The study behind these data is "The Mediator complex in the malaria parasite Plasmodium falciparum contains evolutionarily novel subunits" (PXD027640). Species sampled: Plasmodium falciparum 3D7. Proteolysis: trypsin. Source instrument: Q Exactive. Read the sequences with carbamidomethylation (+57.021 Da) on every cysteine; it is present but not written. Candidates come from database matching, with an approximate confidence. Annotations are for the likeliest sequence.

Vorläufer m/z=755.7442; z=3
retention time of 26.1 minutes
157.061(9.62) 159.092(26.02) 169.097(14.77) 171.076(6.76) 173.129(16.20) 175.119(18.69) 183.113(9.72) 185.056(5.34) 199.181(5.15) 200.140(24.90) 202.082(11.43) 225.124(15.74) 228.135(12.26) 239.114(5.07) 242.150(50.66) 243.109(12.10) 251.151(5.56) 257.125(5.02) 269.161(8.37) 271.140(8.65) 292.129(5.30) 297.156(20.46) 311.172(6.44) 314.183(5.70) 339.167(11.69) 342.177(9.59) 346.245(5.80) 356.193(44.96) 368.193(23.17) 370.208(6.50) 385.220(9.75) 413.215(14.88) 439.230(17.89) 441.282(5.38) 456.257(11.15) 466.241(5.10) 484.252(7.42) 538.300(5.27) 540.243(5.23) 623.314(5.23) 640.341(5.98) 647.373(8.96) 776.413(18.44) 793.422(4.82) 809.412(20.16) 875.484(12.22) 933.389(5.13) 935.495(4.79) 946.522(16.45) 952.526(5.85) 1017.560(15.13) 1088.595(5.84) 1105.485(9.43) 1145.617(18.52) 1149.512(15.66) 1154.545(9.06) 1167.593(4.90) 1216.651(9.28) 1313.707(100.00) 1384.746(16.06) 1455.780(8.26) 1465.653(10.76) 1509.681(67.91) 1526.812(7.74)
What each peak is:
m/z 346.245: y3
m/z 647.373: y6
m/z 776.413: y7
m/z 875.484: y8
m/z 946.522: y9
m/z 1017.560: y10
m/z 1088.595: y11
m/z 1145.617: y12
m/z 1216.651: y13
m/z 1313.707: y14
m/z 1384.746: y15
m/z 1455.780: y16
m/z 1526.812: y17
m/z 242.150: b2
m/z 356.193: b3
m/z 640.341: b7
m/z 952.526: b11
m/z 225.124: b2-NH3
m/z 339.167: b3-NH3
m/z 623.314: b7-NH3
m/z 793.422: b9-NH3
m/z 935.495: b11-NH3
m/z 169.097: internal AP
m/z 200.140: internal AK
m/z 228.135: internal NI
m/z 243.109: internal QN
m/z 271.140: internal GGGV
m/z 297.156: internal APAG
m/z 311.172: internal AAAP
m/z 342.177: internal NIGG
m/z 368.193: internal PAGAA
m/z 413.215: internal QNIG
m/z 439.230: internal PAGAAA
Leading candidate: LQNIGGGVAAAPAGAAAVETAEAKK [0.99]
Mods: none; Elemental formula: C97H165N29O33; Intensity explained: 62%; Cleavages seen: 16 of 24; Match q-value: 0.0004